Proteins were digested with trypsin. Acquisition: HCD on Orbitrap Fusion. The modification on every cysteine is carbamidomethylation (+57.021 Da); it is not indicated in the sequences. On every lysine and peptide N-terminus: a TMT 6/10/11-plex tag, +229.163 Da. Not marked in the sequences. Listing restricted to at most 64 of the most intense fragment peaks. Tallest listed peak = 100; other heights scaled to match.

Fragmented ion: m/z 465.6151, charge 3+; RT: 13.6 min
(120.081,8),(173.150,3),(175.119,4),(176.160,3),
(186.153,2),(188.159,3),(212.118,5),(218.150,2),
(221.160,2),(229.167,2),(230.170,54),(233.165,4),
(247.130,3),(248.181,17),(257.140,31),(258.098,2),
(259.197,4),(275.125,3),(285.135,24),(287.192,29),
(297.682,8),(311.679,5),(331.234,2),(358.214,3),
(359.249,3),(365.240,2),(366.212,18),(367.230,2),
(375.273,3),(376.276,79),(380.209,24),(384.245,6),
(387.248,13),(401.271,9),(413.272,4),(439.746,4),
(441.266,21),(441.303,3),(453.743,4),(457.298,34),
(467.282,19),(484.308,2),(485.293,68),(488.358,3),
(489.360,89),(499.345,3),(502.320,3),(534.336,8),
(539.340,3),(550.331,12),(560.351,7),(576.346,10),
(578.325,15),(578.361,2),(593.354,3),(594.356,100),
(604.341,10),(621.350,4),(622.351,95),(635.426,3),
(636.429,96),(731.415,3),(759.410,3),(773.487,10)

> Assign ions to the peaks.
| m/z | ion |
|---|---|
| 120.081 | F immonium |
| 230.170 | cleaved tag |
| 247.130 | int. HH-28 |
| 257.140 | int. HF-28 |
| 259.197 | a(1) |
| 275.125 | int. HH |
| 285.135 | int. HF |
| 287.192 | b(1) |
| 311.679 | b(4)^2 |
| 359.249 | y(1)-17 |
| 376.276 | y(1) |
| 380.209 | b(5)^2 |
| 384.245 | b(2) |
| 387.248 | y(4)^2 |
| 453.743 | b(6)^2 |
| 457.298 | a(3) |
| 467.282 | b(3)-18 |
| 485.293 | b(3) |
| 489.360 | y(2) |
| 594.356 | a(4) |
| 604.341 | b(4)-18 |
| 622.351 | b(4) |
| 636.429 | y(3) |
| 731.415 | a(5) |
| 759.410 | b(5) |
| 773.487 | y(4) |

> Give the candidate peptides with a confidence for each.
GPTHHFIK
P(correct): 0.99

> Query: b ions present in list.
b1, b2, b3, b4, b5 and b6.